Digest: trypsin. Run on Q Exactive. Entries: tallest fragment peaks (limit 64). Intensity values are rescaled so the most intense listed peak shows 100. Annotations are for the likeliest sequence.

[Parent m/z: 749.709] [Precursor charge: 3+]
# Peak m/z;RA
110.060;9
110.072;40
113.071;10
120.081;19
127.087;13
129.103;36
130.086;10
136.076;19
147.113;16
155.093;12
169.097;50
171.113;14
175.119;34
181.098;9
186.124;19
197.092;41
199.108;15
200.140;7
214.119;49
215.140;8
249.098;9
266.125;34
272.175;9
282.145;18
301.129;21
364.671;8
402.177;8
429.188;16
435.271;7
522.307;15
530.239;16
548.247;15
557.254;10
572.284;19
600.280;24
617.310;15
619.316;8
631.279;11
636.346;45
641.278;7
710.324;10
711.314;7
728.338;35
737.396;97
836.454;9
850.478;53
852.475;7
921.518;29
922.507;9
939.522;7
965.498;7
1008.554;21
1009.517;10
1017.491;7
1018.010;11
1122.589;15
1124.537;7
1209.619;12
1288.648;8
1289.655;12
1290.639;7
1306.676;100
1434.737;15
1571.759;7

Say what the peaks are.
y1 at 175.119 | y3 at 435.271 | y4 at 522.307 | y5 at 636.346 | y6 at 737.396 | y7 at 850.478 | y8 at 921.518 | y9 at 1008.554 | y10 at 1122.589 | y11 at 1209.619 | y12 at 1306.676 | y13 at 1434.737 | b2 at 214.119 | y5-NH3 at 619.316 | y12-NH3 at 1289.655 | b2-NH3 at 197.092 | a2 at 186.124 | int(PT-CO) at 171.113 | int(PT-H2O) at 181.098 | int(PT) at 199.108 | int(LT) at 215.140 | int(HQ) at 266.125 | int(YH) at 301.129 | int(TYH) at 402.177 | int(YHQ) at 429.188 | int(TYHQ) at 530.239 | int(PTTYH) at 600.280 | int(PTTYHQ) at 728.338 | immonium H at 110.072 | immonium F at 120.081 | immonium Y at 136.076

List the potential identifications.
VNPTTYHQPSNSALTNSFLR (99%)

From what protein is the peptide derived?
Spindle poison sensitivity protein Scp3 (NCU05007, Q7RWD0), residues 141 to 160.

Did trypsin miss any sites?
None present.

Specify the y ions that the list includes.
y1, y3, y4, y5, y6, y7, y8, y9, y10, y11, y12 and y13.